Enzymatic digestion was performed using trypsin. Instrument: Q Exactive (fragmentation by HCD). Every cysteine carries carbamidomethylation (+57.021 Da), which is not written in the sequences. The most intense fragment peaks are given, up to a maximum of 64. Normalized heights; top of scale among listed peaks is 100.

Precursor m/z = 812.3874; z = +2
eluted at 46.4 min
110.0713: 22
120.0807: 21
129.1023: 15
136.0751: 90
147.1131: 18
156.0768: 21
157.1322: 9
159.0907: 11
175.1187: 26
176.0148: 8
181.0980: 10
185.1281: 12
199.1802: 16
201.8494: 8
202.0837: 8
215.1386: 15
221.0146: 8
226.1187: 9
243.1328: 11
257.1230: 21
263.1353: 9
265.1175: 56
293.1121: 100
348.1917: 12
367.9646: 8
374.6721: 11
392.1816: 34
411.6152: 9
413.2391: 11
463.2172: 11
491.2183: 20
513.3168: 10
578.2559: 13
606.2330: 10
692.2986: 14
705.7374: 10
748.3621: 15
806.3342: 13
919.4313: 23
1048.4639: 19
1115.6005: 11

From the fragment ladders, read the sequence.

The uncharged mass of the precursor at m/z 812.3874 (2+) is 1622.760 Da.

y fragments, read from the C-terminus, starting with one water and one proton (19.018):
y1 156.0768: +137.0590 = H
y2 257.1230: +101.0462 = T
y4 491.2183: +234.0953 = maybe A + Y, or F + S, or H + P; order not shown
y5 578.2559: +87.0376 = S
y6 692.2986: +114.0427 = N
y7 806.3342: +114.0356 = N
y8 919.4313: +113.0971 = L/I
y9 1048.4639: +129.0326 = E
The whole peptide (MH+) lies 575.30 above the last y ion, matching a stretch of undetermined residues

Reading the b ions from the N-terminus, with a proton (1.007) as the start:
b2 293.1121: +292.1048 = maybe E + Y; order not shown
b3 392.1816: +99.0695 = V
b4 463.2172: +71.0356 = A

b 463.2172 plus y 1048.4639 differs from the neutral mass plus two protons by 113.09 = L/I

From these steps alone: {292.1048}VALELNNS{234.0953}TH. I and L are not distinguished.

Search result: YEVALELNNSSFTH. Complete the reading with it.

YE weighs 292.106, for the gap of 292.1048.
SF weighs 234.100, for the gap of 234.0953.
The peptide's calculated mass is 1622.758 Da.

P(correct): 99%
Identified fragments:
156.0768	y1
257.1230	y2
491.2183	y4
578.2559	y5
692.2986	y6
806.3342	y7
919.4313	y8
1048.4639	y9
293.1121	b2
392.1816	b3
463.2172	b4
265.1175	a2
157.1322	AL-CO internal
185.1281	AL internal
202.0837	NS internal
215.1386	LE-CO internal
243.1328	LE internal
413.2391	EVAL internal
110.0713	imm H
120.0807	imm F
136.0751	imm Y